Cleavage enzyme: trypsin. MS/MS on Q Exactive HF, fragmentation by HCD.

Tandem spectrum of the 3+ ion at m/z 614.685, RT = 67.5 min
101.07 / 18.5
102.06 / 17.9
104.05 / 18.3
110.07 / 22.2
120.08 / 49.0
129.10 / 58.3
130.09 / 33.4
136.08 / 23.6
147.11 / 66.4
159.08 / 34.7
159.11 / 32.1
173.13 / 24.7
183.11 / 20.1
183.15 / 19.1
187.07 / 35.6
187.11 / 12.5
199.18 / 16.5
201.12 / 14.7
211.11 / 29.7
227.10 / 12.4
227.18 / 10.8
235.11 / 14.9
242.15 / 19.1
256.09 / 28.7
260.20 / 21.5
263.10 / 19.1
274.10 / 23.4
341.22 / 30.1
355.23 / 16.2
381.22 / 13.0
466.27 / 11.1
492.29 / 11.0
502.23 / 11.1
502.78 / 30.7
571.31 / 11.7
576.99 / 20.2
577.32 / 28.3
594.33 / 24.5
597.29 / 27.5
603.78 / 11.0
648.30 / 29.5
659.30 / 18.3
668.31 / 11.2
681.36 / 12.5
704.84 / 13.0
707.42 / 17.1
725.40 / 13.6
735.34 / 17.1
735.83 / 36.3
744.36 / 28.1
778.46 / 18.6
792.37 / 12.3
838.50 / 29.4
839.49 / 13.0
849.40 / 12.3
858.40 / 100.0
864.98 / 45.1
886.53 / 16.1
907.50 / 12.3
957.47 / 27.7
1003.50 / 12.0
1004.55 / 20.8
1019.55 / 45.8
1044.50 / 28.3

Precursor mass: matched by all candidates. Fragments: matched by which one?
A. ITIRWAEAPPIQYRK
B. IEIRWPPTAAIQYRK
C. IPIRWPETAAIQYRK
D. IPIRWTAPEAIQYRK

Answer: D

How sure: 0.99
Assignments: 147.11 -> y1, 129.10 -> y1-H2O, 864.98 -> y14²⁺, 130.09 -> y1-NH3, 502.78 -> y8²⁺, 838.50 -> b7, 577.32 -> y14³⁺+i, 594.33 -> y4, 136.08 -> Y immonium, 1004.55 -> y8, 576.99 -> y14³⁺, 183.15 -> a2, 778.46 -> y6, 101.07 -> Q immonium, 102.06 -> E immonium, 707.42 -> y5, 381.22 -> y6-NH3²⁺, 907.50 -> y7, 466.27 -> y3